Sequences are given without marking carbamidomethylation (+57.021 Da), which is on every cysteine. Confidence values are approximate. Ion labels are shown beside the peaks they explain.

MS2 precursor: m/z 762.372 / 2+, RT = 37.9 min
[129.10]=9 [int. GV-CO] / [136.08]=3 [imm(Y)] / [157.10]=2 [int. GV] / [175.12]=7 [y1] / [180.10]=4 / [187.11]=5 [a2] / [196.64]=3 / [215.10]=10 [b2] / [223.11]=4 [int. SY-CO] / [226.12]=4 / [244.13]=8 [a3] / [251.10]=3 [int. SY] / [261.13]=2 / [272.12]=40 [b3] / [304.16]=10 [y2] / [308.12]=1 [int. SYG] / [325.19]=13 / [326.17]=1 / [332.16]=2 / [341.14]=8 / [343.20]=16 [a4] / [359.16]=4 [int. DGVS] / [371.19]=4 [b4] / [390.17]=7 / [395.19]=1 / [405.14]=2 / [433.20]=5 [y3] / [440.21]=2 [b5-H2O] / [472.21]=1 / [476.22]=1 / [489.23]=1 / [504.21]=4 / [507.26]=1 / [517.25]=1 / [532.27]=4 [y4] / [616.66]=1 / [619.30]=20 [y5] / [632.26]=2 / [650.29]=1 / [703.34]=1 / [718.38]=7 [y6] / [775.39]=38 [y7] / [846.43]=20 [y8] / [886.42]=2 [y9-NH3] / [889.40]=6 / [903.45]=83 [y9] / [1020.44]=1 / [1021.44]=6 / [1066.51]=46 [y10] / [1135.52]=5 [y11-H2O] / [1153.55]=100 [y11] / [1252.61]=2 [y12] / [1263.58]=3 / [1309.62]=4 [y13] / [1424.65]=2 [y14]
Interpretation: VDGVSYGAGVSVEER
Estimated confidence: 99%
Also possible: nothing close
Modifications: none | Bond coverage: 14 of 14 | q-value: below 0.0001 | Protein: Attractin/MKLN-like beta-propeller domain-containing protein (SMACR_06461, A0A8S8ZQN0) | Order not fixed by the main ion series: none
Probably co-isolated: IM(ox)ELMGEADENVR (2+), giving b2 261.13, b3 390.17, y6 703.34, y8 889.40, y9 1020.44

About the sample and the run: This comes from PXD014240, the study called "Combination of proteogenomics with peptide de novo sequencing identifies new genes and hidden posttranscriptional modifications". The sample under study is from Sordaria macrospora. Recorded for this sample: strain: R19027 (wild type); genotype: wild type; genome: PRJNA391581; material: mycelium; time: 7 days; medium: BMM liquid medium; method: trypsin digestion, pH 8. The digesting enzyme was trypsin.